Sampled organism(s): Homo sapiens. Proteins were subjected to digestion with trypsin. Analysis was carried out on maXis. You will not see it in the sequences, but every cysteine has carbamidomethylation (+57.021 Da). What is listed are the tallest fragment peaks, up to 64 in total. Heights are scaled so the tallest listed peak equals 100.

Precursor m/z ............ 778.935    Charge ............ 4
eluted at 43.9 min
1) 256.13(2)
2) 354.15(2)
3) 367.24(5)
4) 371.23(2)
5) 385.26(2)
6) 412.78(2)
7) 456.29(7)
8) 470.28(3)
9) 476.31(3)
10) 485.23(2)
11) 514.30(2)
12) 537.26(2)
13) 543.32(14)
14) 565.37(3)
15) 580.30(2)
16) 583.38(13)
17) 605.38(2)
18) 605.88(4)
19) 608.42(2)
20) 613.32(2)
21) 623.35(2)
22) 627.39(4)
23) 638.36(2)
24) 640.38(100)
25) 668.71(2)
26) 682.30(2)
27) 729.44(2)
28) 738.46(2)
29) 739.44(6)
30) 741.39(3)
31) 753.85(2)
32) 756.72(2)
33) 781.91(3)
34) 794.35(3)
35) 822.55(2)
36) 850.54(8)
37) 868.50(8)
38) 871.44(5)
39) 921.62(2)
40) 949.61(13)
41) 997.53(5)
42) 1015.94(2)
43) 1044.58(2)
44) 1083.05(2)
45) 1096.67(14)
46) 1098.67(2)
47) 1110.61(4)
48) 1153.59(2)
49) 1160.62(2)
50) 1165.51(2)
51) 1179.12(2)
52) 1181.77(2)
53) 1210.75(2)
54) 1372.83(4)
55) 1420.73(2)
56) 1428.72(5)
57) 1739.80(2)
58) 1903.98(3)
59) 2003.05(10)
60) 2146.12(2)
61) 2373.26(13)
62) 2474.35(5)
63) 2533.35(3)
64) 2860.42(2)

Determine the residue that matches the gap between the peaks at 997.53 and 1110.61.
The observed gap, 113.08, agrees with the residue mass of leucine or isoleucine (L/I), 113.08.

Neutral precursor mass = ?
3111.711 Da, which is the difference m/z − 1.00728 multiplied by 4.

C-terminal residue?
Arginine, R.

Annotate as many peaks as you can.
y(3) 385.26, y(4) 456.29, y(5) 543.32, y(6) 640.38, y(7) 739.44, y(8) 868.50, y(9) 997.53, y(10) 1110.61, y(16) 1903.98, b(5) 583.38, b(8) 850.54, b(9) 949.61, b(10) 1096.67, b(11) 2+ 605.38, b(12) 1372.83, y(6)-NH3 623.35, y(18)-H2O 2146.12, b(5)-H2O 565.37, b(20)-NH3 2+ 1179.12, NQLE internal 485.23, PGLVF internal 514.30, PGLVFL internal 627.39

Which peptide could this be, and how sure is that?
VLEKLPGLVFLYMEKNQLEEVPSALPR
How sure: 99%

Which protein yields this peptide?
Prolargin (PRELP, P51888), residues 145 to 171.

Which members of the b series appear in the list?
b5, b8, b9, b10, b11 and b12.

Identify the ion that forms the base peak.
That peak, m/z 640.38, is y(6): the last 6 residues (PSALPR), charge 1+.

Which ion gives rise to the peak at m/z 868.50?
The m/z 868.50 peak is y(8), meaning the last 8 residues (EVPSALPR), charge 1+.